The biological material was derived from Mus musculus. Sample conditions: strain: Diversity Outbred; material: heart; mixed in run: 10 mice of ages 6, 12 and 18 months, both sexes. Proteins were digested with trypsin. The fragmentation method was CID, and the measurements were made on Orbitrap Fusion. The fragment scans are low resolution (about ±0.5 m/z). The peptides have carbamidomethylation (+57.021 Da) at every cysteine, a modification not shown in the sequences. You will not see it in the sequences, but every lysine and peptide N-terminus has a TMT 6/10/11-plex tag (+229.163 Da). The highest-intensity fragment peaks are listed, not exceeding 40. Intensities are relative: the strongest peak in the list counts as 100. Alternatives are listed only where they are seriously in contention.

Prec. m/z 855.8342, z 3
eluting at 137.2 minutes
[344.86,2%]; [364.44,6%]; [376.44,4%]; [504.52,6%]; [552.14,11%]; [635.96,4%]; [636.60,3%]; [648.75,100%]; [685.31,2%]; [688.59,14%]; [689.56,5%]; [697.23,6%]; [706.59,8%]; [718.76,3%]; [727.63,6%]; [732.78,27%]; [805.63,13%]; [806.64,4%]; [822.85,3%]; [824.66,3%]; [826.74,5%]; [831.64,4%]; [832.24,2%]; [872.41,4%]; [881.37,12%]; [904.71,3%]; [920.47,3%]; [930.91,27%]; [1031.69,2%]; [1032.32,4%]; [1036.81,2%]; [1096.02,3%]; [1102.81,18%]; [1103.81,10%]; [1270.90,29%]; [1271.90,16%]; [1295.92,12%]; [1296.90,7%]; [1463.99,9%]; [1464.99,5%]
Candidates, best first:
1) LRLDVPISGDPAPTVVW(+15.99)QK	highly likely
Formula: C112[13C]8H195N27[15N]2O32
Calculated monoisotopic mass: 2564.4732 Da
Precursor mass error: +2.9 ppm
Bonds covered: 11 of 18
Protein's organism: Mus musculus
Annotation:
364.44	b4++
376.44	y1+
504.52	y2+
552.14	y7++
635.96	y9++
648.75	b10++
697.23	b11++
706.59	y3+
727.63	b4+
732.78	b12++
805.63	y4+
806.64	y4+ isotope
826.74	b5+
831.64	b14++
881.37	b15++
904.71	y5+
930.91	b16++
1031.69	b17++
1036.81	b7+
1102.81	y7+
1103.81	y7+ isotope
1270.90	y9+
1271.90	y9+ isotope
1295.92	b10+
1296.90	b10+ isotope
1463.99	b12+
1464.99	b12+ isotope